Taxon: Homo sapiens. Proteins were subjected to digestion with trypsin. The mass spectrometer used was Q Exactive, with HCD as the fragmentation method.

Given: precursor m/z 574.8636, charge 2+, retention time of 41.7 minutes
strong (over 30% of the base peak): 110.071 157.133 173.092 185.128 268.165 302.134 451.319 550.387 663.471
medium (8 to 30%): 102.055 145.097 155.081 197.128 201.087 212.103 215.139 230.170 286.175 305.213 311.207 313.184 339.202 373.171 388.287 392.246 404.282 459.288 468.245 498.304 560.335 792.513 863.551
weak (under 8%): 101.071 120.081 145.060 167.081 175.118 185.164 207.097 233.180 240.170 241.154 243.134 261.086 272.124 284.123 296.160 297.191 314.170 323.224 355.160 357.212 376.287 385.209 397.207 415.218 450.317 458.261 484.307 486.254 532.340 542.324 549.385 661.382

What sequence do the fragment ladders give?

The neutral mass is 1147.713 Da for the 2+ precursor at m/z 574.8636.

Start at 19.018 (water plus a proton) and follow the y series from the C-terminus:
y1 451.319: +432.301 = K(+304.21)
y2 550.387: +99.068 = V
y3 663.471: +113.084 = L/I
y4 792.513: +129.042 = E
y5 863.551: +71.038 = A
From the last y ion to the whole peptide (MH+): 285.17 = a gap, not read here

With a proton (1.007) as the starting point, the b ladder from the N-terminus reads:
b2 185.128: +184.121 = a gap (could be A + L/I, in either order)
b3 286.175: +101.047 = T
b4 357.212: +71.037 = A
b5 486.254: +129.042 = E
Final b -> MH+ less water: 644.46 = a gap, not read here

What the steps support is <184.121>TAELVK(tmtpro); they leave the rest open. Any L could be I.

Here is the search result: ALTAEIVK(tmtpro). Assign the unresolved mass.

- AL: calculated 184.121, observed 184.121
The peptide's calculated mass is 1147.714 Da.

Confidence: 0.99
Interpreted peaks: 451.319 y1, 550.387 y2, 663.471 y3, 792.513 y4, 863.551 y5, 185.128 b2, 286.175 b3, 357.212 b4, 486.254 b5, 268.165 b3-H2O, 339.202 b4-H2O, 468.245 b5-H2O, 157.133 a2, 458.261 a5, 145.097 int TA-CO, 155.081 int TA-H2O, 173.092 int TA, 197.128 int LT-H2O, 201.087 int AE, 215.139 int LT, 243.134 int EI, 284.123 int TAE-H2O, 296.160 int AEI-H2O, 302.134 int TAE, 314.170 int AEI, 415.218 int LTAE, 102.055 immonium E, 305.213 intact tag